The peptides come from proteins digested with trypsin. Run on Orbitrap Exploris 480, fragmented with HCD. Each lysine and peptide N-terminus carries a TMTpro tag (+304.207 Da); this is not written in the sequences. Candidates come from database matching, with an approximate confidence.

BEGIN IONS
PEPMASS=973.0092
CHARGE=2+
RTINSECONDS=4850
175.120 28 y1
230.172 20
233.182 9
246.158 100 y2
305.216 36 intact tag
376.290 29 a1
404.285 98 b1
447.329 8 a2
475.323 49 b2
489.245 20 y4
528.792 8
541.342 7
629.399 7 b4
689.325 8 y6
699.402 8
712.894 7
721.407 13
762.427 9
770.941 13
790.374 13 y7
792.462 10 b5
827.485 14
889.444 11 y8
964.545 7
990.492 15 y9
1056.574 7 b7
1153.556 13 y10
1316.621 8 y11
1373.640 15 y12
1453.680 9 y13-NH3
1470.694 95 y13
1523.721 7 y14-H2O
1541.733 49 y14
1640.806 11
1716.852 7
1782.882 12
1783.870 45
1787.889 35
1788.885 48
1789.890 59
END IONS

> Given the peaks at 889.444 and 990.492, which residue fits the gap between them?
The difference is 101.048, which corresponds to threonine (T), residue mass 101.048.

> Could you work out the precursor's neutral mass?
M = (m/z − 1.00728) × 2 = 1944.004 Da.

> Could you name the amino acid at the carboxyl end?
Residue: arginine (R).

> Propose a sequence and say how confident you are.
VAPGYYTVTAEQDAR
Match probability: 99%